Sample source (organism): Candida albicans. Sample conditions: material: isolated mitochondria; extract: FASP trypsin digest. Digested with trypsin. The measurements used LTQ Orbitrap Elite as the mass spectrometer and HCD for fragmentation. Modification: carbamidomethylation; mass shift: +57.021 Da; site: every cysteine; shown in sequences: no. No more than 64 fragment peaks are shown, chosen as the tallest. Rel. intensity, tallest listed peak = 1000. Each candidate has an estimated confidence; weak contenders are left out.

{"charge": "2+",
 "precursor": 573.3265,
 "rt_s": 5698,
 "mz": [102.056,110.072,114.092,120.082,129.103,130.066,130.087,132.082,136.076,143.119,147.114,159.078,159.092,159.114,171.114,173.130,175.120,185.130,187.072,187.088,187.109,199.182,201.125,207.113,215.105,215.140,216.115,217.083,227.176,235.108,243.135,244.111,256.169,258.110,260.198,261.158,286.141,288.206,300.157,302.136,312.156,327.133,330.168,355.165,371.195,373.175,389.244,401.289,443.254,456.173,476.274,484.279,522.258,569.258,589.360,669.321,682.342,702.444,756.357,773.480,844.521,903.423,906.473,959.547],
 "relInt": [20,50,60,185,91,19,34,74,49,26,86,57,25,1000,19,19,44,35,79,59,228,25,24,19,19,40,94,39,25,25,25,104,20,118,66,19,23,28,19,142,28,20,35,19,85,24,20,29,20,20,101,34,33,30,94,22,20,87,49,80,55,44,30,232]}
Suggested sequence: SVDAALLSEIK (very high, 99%)
Explained intensity: 71%; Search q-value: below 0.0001; Observed mass: 1144.638 Da
Fragment annotation:
147.114	y1 +K
260.198	y2 +I
389.244	y3 +E
476.274	y4 +S
589.360	y5 +L
702.444	y6 +L
773.480	y7 +A
844.521	y8 +A
959.547	y9 +D
187.109	b2 +SV
302.136	b3 +D
373.175	b4 +A
129.103	y1-H2O
130.087	y1-NH3
355.165	b4-H2O
159.114	a2
159.078	internal DA-CO
173.130	internal LS-CO
185.130	internal AL
187.072	internal DA
199.182	internal LL-CO
201.125	internal LS
215.105	internal VD
215.140	internal EI-CO
217.083	internal SE
227.176	internal LL
243.135	internal EI
256.169	internal AAL
258.110	internal DAA
286.141	internal VDA
312.156	internal LSE-H2O
330.168	internal LSE
371.195	internal DAAL
443.254	internal LLSE
102.056	E immonium
Probably co-isolated: GWFSFSSSNK [z=2] - b2 244.111, y2 261.158, y5 522.258, y6 669.321, y7 756.357, y8 903.423